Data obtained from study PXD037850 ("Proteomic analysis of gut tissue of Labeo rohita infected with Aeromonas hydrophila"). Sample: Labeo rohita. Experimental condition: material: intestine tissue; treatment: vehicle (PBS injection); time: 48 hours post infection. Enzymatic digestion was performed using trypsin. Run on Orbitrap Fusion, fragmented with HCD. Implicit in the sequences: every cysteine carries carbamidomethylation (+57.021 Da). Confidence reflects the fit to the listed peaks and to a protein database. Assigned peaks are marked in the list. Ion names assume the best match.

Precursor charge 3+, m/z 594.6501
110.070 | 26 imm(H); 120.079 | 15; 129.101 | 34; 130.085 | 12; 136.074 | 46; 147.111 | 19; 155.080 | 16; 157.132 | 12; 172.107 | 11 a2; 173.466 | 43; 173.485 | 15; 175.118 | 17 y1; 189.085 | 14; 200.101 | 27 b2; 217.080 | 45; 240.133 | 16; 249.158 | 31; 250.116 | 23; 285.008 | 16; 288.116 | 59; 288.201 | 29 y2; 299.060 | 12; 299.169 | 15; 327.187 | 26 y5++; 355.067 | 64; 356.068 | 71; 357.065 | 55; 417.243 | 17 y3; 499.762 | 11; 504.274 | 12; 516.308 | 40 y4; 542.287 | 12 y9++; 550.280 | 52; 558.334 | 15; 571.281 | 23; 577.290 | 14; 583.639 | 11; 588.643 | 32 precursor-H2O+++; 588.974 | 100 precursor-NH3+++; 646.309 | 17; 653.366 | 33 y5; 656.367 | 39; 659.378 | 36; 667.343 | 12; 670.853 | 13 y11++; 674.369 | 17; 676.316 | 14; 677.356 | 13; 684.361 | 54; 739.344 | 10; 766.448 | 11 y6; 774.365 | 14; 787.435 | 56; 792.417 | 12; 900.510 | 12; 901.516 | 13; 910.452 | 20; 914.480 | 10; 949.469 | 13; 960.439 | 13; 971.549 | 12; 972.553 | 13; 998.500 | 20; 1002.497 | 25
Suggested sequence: QALEKETSELHVEIR, probability 99%
PTMs: none
Theoretical neutral mass: 1780.9319 Da
Bond coverage: 9 of 14
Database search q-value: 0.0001
Protein match: Myosin-11-like isoform X1 (ROHU_015601, A0A498NNZ3)
Position in protein: 1103-1117
Organism: Labeo rohita
Observed mass: 1780.928 Da
Order not fixed by the main ion series: Q1-A2, L3-E4, K5-E6, T7-E9